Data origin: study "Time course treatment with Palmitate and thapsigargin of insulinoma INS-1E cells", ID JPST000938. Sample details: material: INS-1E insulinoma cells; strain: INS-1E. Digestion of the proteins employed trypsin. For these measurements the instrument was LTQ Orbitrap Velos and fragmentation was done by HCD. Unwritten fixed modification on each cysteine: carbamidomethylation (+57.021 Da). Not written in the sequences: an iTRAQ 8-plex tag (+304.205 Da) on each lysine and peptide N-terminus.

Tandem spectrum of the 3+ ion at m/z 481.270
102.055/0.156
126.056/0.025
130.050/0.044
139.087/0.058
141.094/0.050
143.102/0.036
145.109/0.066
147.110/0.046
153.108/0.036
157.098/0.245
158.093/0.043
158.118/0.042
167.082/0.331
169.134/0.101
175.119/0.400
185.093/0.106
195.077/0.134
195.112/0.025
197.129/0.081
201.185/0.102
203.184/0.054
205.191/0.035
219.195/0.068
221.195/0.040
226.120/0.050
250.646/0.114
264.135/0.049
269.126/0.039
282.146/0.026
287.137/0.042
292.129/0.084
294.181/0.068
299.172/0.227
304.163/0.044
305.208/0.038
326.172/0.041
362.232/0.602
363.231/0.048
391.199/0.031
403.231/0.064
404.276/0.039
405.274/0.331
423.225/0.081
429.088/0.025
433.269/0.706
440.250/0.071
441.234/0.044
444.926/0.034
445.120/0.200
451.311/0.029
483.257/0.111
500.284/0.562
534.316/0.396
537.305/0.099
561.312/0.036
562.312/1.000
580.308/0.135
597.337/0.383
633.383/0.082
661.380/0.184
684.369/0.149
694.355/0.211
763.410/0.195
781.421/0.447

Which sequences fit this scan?
GAEVPSPPVER [confident, 99%]

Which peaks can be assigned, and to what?
102.06	immonium E
157.10	internal PS-CO
158.09	y1-NH3+
167.08	internal PS-H2O
169.13	internal VP-CO
175.12	y1+
185.09	internal PS
195.11	internal PP
197.13	internal VP
250.65	y4++
264.14	internal PSP-H2O
282.15	internal PSP
287.14	y2-NH3+
294.18	internal PPV
299.17	y5++
304.16	y2+
305.21	cleaved tag
326.17	internal EVP
362.23	b1+
363.23	b1+ isotope
403.23	y3+
405.27	a2+
423.23	internal PPVE
433.27	b2+
483.26	y4-NH3+
500.28	y4+
534.32	a3+
562.31	b3+
580.31	y5-NH3+
597.34	y5+
633.38	a4+
661.38	b4+
684.37	y6+
763.41	y7-H2O+
781.42	y7+

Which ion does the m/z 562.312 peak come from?
It is b3+ at m/z 562.312: the first 3 residues (GAE), charge 1+.

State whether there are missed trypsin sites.
Zero missed sites.

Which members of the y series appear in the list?
y1, y2, y3, y4, y5, y6 and y7.